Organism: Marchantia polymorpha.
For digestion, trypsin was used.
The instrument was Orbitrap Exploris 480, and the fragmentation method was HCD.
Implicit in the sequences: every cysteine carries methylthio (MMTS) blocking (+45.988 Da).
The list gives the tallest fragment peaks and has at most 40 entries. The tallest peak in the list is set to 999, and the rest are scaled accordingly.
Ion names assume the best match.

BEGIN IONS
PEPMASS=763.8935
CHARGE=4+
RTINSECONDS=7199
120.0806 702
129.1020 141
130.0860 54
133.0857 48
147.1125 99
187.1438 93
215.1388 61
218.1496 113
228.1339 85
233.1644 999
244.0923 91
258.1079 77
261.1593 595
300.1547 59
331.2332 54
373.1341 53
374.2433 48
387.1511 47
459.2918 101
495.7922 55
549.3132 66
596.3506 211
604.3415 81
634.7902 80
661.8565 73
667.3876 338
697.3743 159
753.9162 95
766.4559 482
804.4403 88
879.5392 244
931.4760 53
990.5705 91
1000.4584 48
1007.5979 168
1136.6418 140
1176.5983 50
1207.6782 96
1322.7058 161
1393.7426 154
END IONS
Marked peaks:
147.1125 → y1 +K
218.1496 → y2 +A
331.2332 → y3 +L
459.2918 → y4 +Q
596.3506 → y5 +H
667.3876 → y6 +A
766.4559 → y7 +V
879.5392 → y8 +I
1007.5979 → y9 +Q
1136.6418 → y10 +E
1207.6782 → y11 +A
604.3415 → y11^2+
1322.7058 → y12 +D
661.8565 → y12^2+
1393.7426 → y13 +A
697.3743 → y13^2+
753.9162 → y14^2+ +L
804.4403 → y15^2+ +T
931.4760 → y25^3+
261.1593 → b2 +LF
374.2433 → b3 +L
129.1020 → y1-H2O
130.0860 → y1-NH3
990.5705 → y9-NH3
495.7922 → y9-NH3^2+
233.1644 → a2
187.1438 → int TL-CO
215.1388 → int TL
228.1339 → int LN
244.0923 → int NE
258.1079 → int EQ
300.1547 → int LAD
373.1341 → int NEE
387.1511 → int EEQ
120.0806 → imm F
Peptide call: LFLNEEQKEENATLADAEQIVAHQLAK 99%
Mods: none; Chemical formula: C133H214N36O46; Calculated mass: 3051.5513 Da; Precursor error: -2.1 ppm; Intensity explained: 95%; Bond coverage: 17 of 26; Order not shown by the fragments: L1-F2, N4-A12